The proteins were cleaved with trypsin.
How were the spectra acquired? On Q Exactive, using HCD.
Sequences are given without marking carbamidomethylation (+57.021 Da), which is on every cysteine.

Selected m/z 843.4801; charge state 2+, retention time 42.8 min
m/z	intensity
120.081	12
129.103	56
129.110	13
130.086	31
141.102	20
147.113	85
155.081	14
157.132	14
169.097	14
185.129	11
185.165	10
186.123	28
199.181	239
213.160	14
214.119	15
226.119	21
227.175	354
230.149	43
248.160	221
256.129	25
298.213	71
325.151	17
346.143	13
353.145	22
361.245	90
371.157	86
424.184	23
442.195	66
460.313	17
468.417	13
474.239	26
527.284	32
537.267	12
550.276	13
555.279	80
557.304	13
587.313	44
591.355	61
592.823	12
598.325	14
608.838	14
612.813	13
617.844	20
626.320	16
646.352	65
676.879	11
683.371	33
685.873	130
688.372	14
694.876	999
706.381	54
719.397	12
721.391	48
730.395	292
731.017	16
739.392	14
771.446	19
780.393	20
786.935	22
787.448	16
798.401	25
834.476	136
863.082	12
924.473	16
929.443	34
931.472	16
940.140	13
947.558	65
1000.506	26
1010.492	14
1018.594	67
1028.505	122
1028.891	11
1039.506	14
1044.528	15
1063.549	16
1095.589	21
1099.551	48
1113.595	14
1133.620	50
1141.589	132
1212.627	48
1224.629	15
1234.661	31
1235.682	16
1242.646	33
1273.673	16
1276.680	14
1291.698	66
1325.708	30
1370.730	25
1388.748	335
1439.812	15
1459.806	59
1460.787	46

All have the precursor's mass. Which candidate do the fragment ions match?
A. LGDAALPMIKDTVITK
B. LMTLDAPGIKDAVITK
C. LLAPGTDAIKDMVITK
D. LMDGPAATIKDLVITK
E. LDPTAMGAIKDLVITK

Answer: C

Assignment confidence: secure
Matched peaks: 129.10 (y1-H2O), 130.09 (y1-NH3), 141.10 (int AP-CO), 147.11 (y1), 155.08 (int PG), 157.13 (int LA-CO), 169.10 (int AP), 185.13 (int LA), 185.17 (int VI-CO), 199.18 (a2), 213.16 (int VI), 226.12 (int APG), 227.18 (b2), 230.15 (y2-H2O), 248.16 (y2), 256.13 (int PGT), 298.21 (b3), 346.14 (int DMV), 361.25 (y3), 371.16 (int PGTD), 442.20 (int PGTDA), 460.31 (y4), 474.24 (int KDMV), 555.28 (int PGTDAI), 591.36 (y5), 608.84 (y11-H2O^2), 617.84 (y11^2), 646.35 (y12^2), 685.87 (y13-H2O^2), 688.37 (y6-H2O), 694.88 (y13^2), 706.38 (y6), 721.39 (b8-H2O), 730.40 (y14^2), 739.39 (b8), 786.94 (y15^2), 834.48 (y7), 947.56 (y8), 1018.59 (y9), 1095.59 (b11), 1133.62 (y10), 1234.66 (y11), 1273.67 (y12-H2O), 1291.70 (y12), 1325.71 (b13), 1370.73 (y13-H2O), 1388.75 (y13)